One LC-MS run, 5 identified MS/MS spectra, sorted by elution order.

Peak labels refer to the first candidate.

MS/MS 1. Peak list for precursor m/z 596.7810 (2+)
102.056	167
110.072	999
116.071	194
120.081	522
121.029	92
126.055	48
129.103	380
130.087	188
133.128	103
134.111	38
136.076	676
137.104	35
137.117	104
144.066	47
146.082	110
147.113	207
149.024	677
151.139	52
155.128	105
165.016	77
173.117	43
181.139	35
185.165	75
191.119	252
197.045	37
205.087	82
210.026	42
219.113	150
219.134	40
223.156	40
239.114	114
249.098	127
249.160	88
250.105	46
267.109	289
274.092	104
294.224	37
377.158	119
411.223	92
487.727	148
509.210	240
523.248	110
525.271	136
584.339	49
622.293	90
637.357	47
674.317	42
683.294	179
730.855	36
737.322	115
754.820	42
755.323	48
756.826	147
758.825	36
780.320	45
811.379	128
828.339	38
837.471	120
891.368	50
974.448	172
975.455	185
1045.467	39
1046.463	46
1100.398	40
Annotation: 147.113 -> y1, 683.294 -> y5, 811.379 -> y6, 974.448 -> y7, 487.727 -> y7^2, 1045.467 -> y8, 523.248 -> y8^2, 219.113 -> b2, 1046.463 -> b8, 129.103 -> y1-H2O, 130.087 -> y1-NH3, 737.322 -> b6-NH3, 191.119 -> a2, 102.056 -> Imm-E, 120.081 -> Imm-F, 136.076 -> Imm-Y, 975.455 -> y7 M+1
Likeliest peptide: FAYKDEYEK
Reliability: 0.99

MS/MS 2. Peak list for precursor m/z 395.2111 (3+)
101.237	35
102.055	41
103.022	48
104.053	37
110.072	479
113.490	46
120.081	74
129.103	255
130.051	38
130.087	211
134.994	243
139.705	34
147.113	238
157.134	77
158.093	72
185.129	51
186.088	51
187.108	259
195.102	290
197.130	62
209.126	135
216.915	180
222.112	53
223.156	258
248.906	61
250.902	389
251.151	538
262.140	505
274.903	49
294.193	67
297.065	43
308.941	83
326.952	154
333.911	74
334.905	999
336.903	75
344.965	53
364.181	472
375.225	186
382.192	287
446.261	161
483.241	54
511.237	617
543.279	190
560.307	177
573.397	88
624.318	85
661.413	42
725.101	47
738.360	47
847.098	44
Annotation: 147.113 -> y1, 262.140 -> y2, 375.225 -> y3, 446.261 -> y4, 560.307 -> y5, 251.151 -> b2, 382.192 -> b3, 511.237 -> b4, 624.318 -> b5, 738.360 -> b6, 129.103 -> y1-H2O, 130.087 -> y1-NH3, 543.279 -> y5-NH3, 364.181 -> b3-H2O, 223.156 -> a2, 483.241 -> a4, 157.134 -> internal AL-CO, 158.093 -> internal NA-CO, 185.129 -> internal AL, 186.088 -> internal NA, 102.055 -> Imm-E, 104.053 -> Imm-M, 110.072 -> Imm-H
Likeliest peptide: HLMELNALDK
Reliability: 0.99

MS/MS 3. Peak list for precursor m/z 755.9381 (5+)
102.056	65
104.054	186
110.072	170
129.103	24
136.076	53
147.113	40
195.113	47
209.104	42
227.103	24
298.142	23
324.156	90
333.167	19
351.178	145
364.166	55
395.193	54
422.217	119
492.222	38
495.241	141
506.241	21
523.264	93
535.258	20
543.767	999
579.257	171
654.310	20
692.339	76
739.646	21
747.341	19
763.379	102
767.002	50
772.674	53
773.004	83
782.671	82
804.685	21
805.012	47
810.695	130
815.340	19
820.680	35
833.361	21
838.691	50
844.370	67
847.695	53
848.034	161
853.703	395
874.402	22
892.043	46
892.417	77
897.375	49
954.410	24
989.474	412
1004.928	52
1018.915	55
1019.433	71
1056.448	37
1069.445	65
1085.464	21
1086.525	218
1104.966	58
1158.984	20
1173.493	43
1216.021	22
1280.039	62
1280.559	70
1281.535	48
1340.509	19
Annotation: 147.113 -> y1, 364.166 -> y3, 492.222 -> y4, 579.257 -> y5, 692.339 -> y6, 763.379 -> y7, 892.417 -> y8, 989.474 -> y9, 495.241 -> y9^2, 1086.525 -> y10, 543.767 -> y10^2, 351.178 -> b3, 422.217 -> b4, 523.264 -> b5, 654.310 -> b13^2, 747.341 -> b15^2, 772.674 -> b21^3, 810.695 -> b22^3, 1280.039 -> b23^2, 853.703 -> b23^3, 897.375 -> b24^3, 129.103 -> y1-H2O, 874.402 -> y8-H2O, 535.258 -> y10-NH3^2, 333.167 -> b3-H2O, 506.241 -> b5-NH3, 195.113 -> internal PP, 209.104 -> internal HA, 227.103 -> internal PE, 298.142 -> internal PEA, 324.156 -> internal PPE, 395.193 -> internal PPEA, 102.056 -> Imm-E, 104.054 -> Imm-M, 110.072 -> Imm-H, 136.076 -> Imm-Y, 773.004 -> b21^3 M+1
Likeliest peptide: VNHATPSAAYAHSADRDWYSDNEMPPEALSQGC(cam)K
Reliability: 0.99

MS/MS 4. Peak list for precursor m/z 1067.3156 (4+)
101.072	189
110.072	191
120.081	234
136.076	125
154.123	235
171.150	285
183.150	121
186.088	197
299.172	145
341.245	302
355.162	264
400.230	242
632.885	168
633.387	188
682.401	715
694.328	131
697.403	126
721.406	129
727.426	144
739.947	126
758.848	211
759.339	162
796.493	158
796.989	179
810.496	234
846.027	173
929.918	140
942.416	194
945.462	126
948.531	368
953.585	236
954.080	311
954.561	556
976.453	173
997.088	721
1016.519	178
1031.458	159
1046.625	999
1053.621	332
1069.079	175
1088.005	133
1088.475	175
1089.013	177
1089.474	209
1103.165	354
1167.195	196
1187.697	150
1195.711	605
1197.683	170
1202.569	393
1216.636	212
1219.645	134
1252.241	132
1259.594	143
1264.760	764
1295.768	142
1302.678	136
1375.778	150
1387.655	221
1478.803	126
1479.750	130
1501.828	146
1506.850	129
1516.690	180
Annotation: 400.230 -> y4, 682.401 -> y7, 810.496 -> y8, 1264.760 -> y12, 632.885 -> y12^2, 739.947 -> y14^2, 796.493 -> y15^2, 846.027 -> y16^2, 953.585 -> y18^2, 997.088 -> y19^2, 1046.625 -> y20^2, 1103.165 -> y21^2, 1167.195 -> y22^2, 1195.711 -> y23^2, 1252.241 -> y24^2, 1295.768 -> y25^2, 1375.778 -> y26^2, 299.172 -> b5^2, 942.416 -> b8, 1089.474 -> b9, 1202.569 -> b10, 1259.594 -> b11, 1387.655 -> b13, 694.328 -> b13^2, 1516.690 -> b14, 758.848 -> b14^2, 1031.458 -> b19^2, 1088.005 -> b20^2, 929.918 -> b17-H2O^2, 186.088 -> internal GQ, 101.072 -> Imm-Q, 120.081 -> Imm-F, 633.387 -> y12^2 M+1, 796.989 -> y15^2 M+1, 954.080 -> y18^2 M+1
Likeliest peptide: TPELRDDDFLGGAEC(cam)SLGQIVSSQVLTLPLMLKPGKPAGR
Reliability: 0.99

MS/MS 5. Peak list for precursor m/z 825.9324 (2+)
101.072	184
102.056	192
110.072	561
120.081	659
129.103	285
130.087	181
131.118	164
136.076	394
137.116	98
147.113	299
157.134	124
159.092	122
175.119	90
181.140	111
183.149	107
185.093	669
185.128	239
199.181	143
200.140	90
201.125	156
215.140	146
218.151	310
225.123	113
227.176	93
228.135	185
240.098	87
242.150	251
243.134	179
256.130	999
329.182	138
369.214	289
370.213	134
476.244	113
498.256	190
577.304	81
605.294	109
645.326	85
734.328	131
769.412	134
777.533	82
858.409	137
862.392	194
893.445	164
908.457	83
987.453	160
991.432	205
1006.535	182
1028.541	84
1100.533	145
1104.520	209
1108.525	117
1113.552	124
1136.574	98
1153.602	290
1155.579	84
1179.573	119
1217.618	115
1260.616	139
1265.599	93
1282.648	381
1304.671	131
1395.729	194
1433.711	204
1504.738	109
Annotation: 147.113 -> y1, 218.151 -> y2, 893.445 -> y7, 1006.535 -> y8, 1153.602 -> y9, 577.304 -> y9^2, 1282.648 -> y10, 1395.729 -> y11, 769.412 -> y13^2, 185.093 -> b2, 256.130 -> b3, 369.214 -> b4, 498.256 -> b5, 645.326 -> b6, 1304.671 -> b11, 1433.711 -> b12, 1504.738 -> b13, 129.103 -> y1-H2O, 130.087 -> y1-NH3, 200.140 -> y2-H2O, 201.125 -> y2-NH3, 329.182 -> y3-H2O, 605.294 -> y5-H2O, 1136.574 -> y9-NH3, 228.135 -> a3, 157.134 -> internal AL-CO, 185.128 -> internal AL, 215.140 -> internal LE-CO, 225.123 -> internal LE-H2O, 243.134 -> internal LE, 102.056 -> Imm-E, 120.081 -> Imm-F
Likeliest peptide: (ac)-AAALEFLNRFEEAK
Reliability: 0.99

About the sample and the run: Sample origin: Homo sapiens. Experimental condition: material: cultured cells; method: SILAC triplex (light, medium, heavy), Q Exactive HCD DDA; mixed cell types: embryonic stem cells, embryonic stem cell-derived MSC, bone marrow-derived MSC; extract: cytosolic protein fraction; fraction: 3. The proteins were cleaved with trypsin. MS2 fragmentation method: HCD.